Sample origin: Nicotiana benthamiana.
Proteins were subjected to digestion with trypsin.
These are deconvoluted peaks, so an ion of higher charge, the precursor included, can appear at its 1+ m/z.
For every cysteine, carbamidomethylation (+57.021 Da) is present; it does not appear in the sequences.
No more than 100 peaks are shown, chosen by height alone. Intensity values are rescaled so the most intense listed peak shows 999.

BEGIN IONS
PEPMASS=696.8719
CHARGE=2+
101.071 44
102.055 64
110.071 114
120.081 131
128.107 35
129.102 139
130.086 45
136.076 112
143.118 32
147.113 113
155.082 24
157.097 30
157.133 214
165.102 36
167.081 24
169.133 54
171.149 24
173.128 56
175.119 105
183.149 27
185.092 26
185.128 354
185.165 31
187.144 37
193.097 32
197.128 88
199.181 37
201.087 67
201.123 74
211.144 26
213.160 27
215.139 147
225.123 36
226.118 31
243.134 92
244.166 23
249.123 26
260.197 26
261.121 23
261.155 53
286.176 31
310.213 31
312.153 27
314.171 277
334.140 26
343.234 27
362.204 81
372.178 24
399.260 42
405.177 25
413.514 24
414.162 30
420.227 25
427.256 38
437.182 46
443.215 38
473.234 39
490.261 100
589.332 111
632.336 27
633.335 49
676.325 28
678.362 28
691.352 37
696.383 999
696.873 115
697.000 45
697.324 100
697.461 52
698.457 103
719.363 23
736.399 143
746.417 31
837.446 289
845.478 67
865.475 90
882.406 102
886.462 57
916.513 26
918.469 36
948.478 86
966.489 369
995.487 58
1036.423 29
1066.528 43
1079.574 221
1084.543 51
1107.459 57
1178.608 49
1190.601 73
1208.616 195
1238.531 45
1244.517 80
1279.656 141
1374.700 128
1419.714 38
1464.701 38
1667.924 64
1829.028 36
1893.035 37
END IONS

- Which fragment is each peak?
  147.113 is y1, 261.155 is y2, 362.204 is y3, 490.261 is y4, 589.332 is y5, 736.399 is y6, 837.446 is y7, 966.489 is y8, 1079.574 is y9, 1208.616 is y10, 1279.656 is y11, 185.128 is b2, 314.171 is b3, 427.256 is b4, 129.102 is y1-H2O, 130.086 is y1-NH3, 473.234 is y4-NH3, 948.478 is y8-H2O, 1190.601 is y10-H2O, 157.133 is a2, 286.176 is a3, 399.260 is a4, 696.873 is p++, 201.087 is int(AE), 215.139 is int(EL-CO), 225.123 is int(EL-H2O), 243.134 is int(EL), 249.123 is int(TF), 372.178 is int(ELE), 443.215 is int(AELE), 101.071 is Q immonium, 102.055 is E immonium, 120.081 is F immonium

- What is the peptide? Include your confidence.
  - IAELETFVQTNK (99%)

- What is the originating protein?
  COP9 signalosome complex subunit 3 (LOC104249565, A0A1U7YJP5, Nicotiana sylvestris), residues 272 to 283; it is shared, with other genes numbering 2.

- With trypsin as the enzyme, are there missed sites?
  None.